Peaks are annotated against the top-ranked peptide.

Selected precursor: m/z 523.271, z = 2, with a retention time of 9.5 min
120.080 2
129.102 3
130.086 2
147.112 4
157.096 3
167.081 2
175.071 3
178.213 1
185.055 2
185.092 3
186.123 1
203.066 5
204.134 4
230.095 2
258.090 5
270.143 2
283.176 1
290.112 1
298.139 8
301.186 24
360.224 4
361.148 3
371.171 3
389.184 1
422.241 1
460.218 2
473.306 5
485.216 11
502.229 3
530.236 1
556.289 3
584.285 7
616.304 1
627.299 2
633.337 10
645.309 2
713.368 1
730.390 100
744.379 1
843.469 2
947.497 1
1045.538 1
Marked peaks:
147.112,y1 +K
360.224,y3 +NV
473.306,y4 +L
633.337,y5 +C[Carbamidomethyl]
730.390,y6 +P
843.469,y7 +I
422.241,y7^2
203.066,b2 +DS
129.102,y1-18
130.086,y1-17
616.304,y5-17
713.368,y6-17
185.055,b2-18
298.139,b3-18
175.071,a2
1045.538,p
230.095,int. PC[Carbamidomethyl]-28
258.090,int. PC[Carbamidomethyl]
371.171,int. IPC[Carbamidomethyl]
485.216,int. PC[Carbamidomethyl]LN
584.285,int. PC[Carbamidomethyl]LNV
Best hit: DSIPC[Carbamidomethyl]LNVK
Chance of being right: 99%
Cleavages seen: 6 of 8 | Order not shown by the fragments: D1-S2, N7-V8

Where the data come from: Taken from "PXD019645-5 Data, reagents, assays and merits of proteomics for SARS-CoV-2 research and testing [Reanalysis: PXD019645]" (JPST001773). Cell lysate digested and fractionated offline (about 48 fractions); fractions analysed by LC-MS/MS on an Orbitrap Fusion Lumos, processed with MaxQuant. Protease: trypsin. MS used: Orbitrap Fusion Lumos.